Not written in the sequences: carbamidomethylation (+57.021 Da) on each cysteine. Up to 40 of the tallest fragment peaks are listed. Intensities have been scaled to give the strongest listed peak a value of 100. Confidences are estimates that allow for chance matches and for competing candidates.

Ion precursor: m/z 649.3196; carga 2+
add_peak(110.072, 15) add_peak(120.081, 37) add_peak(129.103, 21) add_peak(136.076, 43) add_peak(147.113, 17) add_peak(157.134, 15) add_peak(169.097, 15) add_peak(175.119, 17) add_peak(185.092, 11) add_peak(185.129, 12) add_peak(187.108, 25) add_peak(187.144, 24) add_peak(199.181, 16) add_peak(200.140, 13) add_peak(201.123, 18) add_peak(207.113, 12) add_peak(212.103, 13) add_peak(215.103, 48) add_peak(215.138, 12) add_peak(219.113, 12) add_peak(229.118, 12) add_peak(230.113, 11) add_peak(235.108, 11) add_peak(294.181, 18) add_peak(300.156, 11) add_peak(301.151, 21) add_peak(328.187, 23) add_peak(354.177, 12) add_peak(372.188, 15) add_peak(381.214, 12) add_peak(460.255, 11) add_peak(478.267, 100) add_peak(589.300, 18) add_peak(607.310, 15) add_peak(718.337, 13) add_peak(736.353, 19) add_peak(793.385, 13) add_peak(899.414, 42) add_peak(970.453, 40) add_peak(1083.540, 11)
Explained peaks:
mz,ion
147.11,y1 +K
294.18,y2 +F
381.21,y3 +S
478.27,y4 +P
607.31,y5 +E
736.35,y6 +E
899.41,y7 +Y
970.45,y8 +A
1083.54,y9 +I
215.10,b2 +VD
328.19,b3 +I
129.10,y1-H2O
460.26,y4-H2O
589.30,y5-H2O
718.34,y6-H2O
187.11,a2
157.13,int. IA-CO
185.09,int. PS
185.13,int. IA
201.12,int. DI-CO
207.11,int. AY-CO
229.12,int. DI
235.11,int. AY
300.16,int. DIA
120.08,imm(F)
136.08,imm(Y)
Likeliest peptide: VDIAYEEPSFK [high, 99%]
Bonds covered: 9 of 10; Observed mass: 1296.625 Da; Order not shown by the fragments: V1-D2

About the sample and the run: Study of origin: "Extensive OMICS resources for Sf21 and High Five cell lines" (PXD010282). Organisms in this study: Spodoptera frugiperda and Trichoplusia ni. The sample: strain: Sf21; material: cells; extract: tryptic peptides, high pH reversed-phase prefractionated; method: MaxQuant Andromeda peak list, HCD FTMS. The protease used was trypsin. Peaks come from MaxQuant's processed lists, in which most multiply charged fragments are given as 1+.